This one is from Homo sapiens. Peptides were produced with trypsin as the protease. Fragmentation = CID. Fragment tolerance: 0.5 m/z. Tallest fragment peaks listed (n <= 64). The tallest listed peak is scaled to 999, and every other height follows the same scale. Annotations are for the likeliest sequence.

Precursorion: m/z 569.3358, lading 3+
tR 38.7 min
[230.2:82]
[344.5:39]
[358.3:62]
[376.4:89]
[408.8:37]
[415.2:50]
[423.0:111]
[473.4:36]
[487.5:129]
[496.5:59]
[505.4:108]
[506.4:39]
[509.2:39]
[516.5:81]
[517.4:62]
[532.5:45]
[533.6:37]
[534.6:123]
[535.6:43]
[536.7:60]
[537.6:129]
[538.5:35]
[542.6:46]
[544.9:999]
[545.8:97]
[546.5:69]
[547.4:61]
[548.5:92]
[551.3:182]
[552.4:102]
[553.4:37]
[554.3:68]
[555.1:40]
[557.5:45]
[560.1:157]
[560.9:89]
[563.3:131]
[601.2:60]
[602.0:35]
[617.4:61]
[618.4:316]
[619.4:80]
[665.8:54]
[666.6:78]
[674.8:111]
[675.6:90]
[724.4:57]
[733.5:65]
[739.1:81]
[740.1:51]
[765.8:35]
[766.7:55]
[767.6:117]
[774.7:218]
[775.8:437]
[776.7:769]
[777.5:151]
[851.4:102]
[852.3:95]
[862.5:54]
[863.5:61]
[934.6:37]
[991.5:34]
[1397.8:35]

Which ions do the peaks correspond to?
y1 +K(tmt) (376.4) | y2 +E (505.4) | y3 +I (618.4) | y4 +D (733.5) | y5 +E (862.5) | y6 +E (991.5) | y6^2 (496.5) | y7^2 +K(tmt) (674.8) | b5^2 (544.9) | b3^2 or y5-18^2 (423.0) | y2 M+1 (506.4) | y3 M+1 (619.4)

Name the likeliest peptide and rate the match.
{"(tmt)-QK(tmt)EEDIEK(tmt)": 0.98}

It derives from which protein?
Sodium channel and clathrin linker 1 (SCLT1, Q96NL6), residues 356 to 363 (other genes whose proteins hold it: 1).